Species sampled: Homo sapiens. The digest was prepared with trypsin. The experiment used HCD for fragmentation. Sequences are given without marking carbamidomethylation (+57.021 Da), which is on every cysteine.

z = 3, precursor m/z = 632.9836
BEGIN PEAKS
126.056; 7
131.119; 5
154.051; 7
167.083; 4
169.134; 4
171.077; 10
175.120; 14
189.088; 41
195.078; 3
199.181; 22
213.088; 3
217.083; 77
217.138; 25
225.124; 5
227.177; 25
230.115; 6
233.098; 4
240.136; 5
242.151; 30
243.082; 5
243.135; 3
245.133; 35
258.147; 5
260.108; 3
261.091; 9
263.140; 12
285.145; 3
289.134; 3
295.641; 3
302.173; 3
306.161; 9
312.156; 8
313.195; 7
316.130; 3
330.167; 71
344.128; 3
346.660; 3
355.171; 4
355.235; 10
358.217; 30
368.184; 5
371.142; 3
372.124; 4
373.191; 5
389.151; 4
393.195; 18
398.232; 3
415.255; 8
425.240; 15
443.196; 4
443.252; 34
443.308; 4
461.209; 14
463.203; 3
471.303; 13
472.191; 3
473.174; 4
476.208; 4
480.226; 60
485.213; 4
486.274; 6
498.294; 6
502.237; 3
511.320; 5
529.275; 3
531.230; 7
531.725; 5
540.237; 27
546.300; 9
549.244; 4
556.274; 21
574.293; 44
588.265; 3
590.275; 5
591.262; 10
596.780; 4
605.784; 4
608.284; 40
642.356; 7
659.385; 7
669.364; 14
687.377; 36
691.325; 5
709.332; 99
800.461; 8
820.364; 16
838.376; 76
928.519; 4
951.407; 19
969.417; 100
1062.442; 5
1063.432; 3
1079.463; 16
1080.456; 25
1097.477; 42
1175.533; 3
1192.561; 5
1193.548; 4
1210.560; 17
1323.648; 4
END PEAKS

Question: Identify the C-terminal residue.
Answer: The residue is arginine (R).

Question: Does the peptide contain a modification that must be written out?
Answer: No reportable modification.

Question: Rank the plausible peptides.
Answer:
- SELLMIIQMETQSSMR (very strong)

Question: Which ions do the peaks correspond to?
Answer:
175.12,y1
306.16,y2
393.20,y3
480.23,y4
608.28,y5
709.33,y6
355.17,y6²⁺
838.38,y7
969.42,y8
485.21,y8²⁺
1097.48,y9
549.24,y9²⁺
1210.56,y10
605.78,y10²⁺
1323.65,y11
217.08,b2
330.17,b3
443.25,b4
574.29,b5
687.38,b6
800.46,b7
928.52,b8
289.13,y2-NH3
463.20,y4-NH3
590.28,y5-H2O
591.26,y5-NH3
295.64,y5-H2O²⁺
691.33,y6-H2O
346.66,y6-NH3²⁺
820.36,y7-H2O
951.41,y8-H2O
476.21,y8-H2O²⁺
1079.46,y9-H2O
1080.46,y9-NH3
540.24,y9-H2O²⁺
1192.56,y10-H2O
596.78,y10-H2O²⁺
312.16,b3-H2O
425.24,b4-H2O
669.36,b6-H2O
189.09,a2
302.17,a3
415.26,a4
546.30,a5
659.39,a6
199.18,internal LL-CO
217.14,internal LM-CO
225.12,internal EL-H2O
227.18,internal LL
230.12,internal TQ
233.10,internal ME-CO
242.15,internal IQ
243.08,internal ME-H2O
243.14,internal EL
245.13,internal LM
260.11,internal QM
261.09,internal ME
355.24,internal IIQ
358.22,internal LLM
371.14,internal QME-H2O
373.19,internal IQM
389.15,internal QME
471.30,internal LLMI
486.27,internal MIIQ
502.24,internal IQME

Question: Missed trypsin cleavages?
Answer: No missed sites.